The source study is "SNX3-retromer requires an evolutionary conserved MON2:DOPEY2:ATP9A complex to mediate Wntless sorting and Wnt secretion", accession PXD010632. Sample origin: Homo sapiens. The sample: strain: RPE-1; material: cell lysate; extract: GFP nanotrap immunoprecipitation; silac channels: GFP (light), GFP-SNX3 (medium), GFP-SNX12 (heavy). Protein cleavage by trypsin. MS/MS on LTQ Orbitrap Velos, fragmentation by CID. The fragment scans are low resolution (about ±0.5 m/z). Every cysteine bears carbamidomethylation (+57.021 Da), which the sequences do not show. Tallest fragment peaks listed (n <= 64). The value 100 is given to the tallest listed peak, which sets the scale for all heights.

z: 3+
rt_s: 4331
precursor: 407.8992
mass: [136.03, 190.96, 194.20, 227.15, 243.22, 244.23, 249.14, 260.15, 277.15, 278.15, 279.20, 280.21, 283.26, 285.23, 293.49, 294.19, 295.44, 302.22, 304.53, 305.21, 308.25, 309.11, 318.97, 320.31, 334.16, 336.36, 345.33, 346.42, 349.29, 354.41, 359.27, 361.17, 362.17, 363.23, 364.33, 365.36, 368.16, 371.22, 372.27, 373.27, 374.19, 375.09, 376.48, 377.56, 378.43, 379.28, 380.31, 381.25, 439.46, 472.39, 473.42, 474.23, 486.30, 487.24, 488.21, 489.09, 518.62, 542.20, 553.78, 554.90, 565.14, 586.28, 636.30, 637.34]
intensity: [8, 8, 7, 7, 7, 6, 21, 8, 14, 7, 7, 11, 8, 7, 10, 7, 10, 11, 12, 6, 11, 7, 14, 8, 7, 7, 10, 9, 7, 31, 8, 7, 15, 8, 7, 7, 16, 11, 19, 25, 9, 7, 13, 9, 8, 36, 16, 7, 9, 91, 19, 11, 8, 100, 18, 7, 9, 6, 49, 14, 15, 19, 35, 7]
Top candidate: GK(+8.01)IEEAVNAFK(+8.01)
Reliability: 99%
Calculated monoisotopic mass: 1220.6736 Da
Explained intensity: 29%
Cleavages seen: 6 of 10
Taxon: Homo sapiens
Fragment assignments: 302.22 is y2, 373.27 is y3, 487.24 is y4, 586.28 is y5, 194.20 is b2, 283.26 is b5^2, 636.30 is b6, 318.97 is b6^2, 368.16 is b7^2, 279.20 is a3, 374.19 is y3+i, 488.21 is y4+i, 637.34 is b6+i